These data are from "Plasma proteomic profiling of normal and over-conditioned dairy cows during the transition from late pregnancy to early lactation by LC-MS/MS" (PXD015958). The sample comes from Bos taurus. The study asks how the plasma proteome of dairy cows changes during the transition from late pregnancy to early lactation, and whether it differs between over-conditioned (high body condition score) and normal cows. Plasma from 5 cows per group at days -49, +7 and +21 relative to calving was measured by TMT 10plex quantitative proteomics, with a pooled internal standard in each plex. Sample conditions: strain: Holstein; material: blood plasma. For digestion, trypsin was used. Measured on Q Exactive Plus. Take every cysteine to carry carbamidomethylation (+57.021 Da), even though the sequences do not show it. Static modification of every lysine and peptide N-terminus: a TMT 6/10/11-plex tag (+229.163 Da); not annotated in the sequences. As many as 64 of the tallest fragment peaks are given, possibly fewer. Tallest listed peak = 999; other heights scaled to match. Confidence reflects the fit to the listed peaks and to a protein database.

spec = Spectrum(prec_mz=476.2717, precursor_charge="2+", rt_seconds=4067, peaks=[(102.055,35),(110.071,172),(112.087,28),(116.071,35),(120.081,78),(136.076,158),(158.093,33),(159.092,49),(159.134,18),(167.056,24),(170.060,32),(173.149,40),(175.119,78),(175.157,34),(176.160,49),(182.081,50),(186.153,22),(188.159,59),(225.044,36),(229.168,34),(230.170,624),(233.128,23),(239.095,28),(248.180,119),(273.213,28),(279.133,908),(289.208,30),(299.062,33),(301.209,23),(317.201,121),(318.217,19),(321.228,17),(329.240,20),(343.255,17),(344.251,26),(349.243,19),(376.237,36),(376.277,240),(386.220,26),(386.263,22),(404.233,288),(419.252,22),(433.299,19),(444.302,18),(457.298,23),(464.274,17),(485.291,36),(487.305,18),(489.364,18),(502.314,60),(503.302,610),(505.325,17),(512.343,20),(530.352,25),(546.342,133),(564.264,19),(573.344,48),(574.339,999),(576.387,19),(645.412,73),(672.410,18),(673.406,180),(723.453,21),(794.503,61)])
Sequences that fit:
* SSVAVPY [98%]
Calculated monoisotopic mass: 950.5276 Da
Matched intensity: 69%
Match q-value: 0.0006
Cleavage: one end was not made by the enzyme
Matched peaks: 136.076 (imm Y); 182.081 (y1); 230.170 (intact tag); 279.133 (y2); 289.208 (a1); 317.201 (b1); 376.237 (a2); 386.220 (b2-H2O); 404.233 (b2); 485.291 (b3-H2O); 503.302 (b3); 546.342 (a4); 574.339 (b4); 645.412 (a5); 673.406 (b5)